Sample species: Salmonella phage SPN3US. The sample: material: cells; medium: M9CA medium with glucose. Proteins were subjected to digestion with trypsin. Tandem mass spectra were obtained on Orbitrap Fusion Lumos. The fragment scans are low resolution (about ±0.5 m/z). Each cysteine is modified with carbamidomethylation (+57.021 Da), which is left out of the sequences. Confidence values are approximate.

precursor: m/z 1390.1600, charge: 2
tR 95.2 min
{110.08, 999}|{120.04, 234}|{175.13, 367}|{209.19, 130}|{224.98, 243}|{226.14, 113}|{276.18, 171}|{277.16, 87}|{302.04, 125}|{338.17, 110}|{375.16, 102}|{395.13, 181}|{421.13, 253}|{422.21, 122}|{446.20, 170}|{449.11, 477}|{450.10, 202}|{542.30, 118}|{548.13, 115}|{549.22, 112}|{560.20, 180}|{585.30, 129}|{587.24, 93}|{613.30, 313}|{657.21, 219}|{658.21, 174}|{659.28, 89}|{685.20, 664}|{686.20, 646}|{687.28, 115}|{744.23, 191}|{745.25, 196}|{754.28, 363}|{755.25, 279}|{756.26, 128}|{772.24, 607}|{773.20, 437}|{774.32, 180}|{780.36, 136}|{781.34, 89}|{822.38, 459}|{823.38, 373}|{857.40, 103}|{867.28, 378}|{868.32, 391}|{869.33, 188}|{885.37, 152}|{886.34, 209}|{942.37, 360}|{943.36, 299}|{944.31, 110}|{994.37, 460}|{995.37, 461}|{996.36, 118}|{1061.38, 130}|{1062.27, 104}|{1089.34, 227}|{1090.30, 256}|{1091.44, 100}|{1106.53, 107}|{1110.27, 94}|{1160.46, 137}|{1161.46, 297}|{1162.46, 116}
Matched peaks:
110.08  Imm-H
685.20  b6
772.24  b7
449.11  b4
994.37  y9
822.38  y7
867.28  b8-H2O
175.13  y1
754.28  b7-H2O
942.37  b9
421.13  a4
1089.34  b10
657.21  a6
744.23  a7
560.20  y5
276.18  y2
446.20  y4
885.37  b8
1160.46  b11
1061.38  a10 or b20++
302.04  b3
548.13  b5
857.40  a8
375.16  y3
659.28  y6
Hits:
1) FD(-h2o)GFVHSIGFAPGDQLDGDYVNAVTR 85%
2) anything else 15%
Calculated monoisotopic mass: 2778.3038 Da | Bonds covered: 17 of 25 | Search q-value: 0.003 | Precursor neutral mass: 2778.305 Da | Residues the ladder does not order: F1-G3, P12-D17, G18-D19